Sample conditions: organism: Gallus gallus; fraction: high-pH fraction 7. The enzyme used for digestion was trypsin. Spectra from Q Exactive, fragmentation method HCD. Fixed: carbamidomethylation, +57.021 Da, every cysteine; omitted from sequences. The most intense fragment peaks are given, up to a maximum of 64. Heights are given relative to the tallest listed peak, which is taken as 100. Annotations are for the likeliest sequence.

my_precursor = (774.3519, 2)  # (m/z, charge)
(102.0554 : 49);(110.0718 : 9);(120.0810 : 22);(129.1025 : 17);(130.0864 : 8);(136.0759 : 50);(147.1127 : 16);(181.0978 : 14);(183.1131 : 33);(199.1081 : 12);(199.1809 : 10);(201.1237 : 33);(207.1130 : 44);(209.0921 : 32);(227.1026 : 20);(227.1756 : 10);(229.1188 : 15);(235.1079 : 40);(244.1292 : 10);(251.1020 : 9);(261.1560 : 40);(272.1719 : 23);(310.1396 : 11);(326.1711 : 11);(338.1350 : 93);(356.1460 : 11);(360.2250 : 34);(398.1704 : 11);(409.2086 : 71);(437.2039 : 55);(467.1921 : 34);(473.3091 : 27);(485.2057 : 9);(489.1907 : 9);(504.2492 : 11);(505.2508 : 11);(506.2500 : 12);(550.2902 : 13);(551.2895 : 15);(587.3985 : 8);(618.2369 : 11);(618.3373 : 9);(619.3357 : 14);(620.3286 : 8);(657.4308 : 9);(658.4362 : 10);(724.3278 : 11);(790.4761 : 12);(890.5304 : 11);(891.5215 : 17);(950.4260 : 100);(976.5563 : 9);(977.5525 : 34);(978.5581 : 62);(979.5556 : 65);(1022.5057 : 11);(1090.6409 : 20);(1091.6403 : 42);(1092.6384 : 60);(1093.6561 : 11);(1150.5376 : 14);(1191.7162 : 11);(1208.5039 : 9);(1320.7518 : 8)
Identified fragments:
- y1 +K, 147.1127
- y5, 724.3278
- y7 +PE, 950.4260
- y9 +SI, 1150.5376
- b2 +SF, 235.1079
- b3 +Y, 398.1704
- b4 +S, 485.2057
- y1-H2O, 129.1025
- y1-NH3, 130.0864
- b4-H2O, 467.1921
- a2, 207.1130
- internal PEFDE, 618.2369
- imm E, 102.0554
- imm F, 120.0810
- imm Y, 136.0759
Leading candidate: SFYSIPEFDEWK - probable
Modifications: none
Calculated monoisotopic mass: 1546.6980 Da
Error: -5.7 ppm
Observed mass: 1546.689 Da
Cleavage: one end was not made by the enzyme
Order not fixed by the main ion series: S1-F2, P6-E7, F8-W11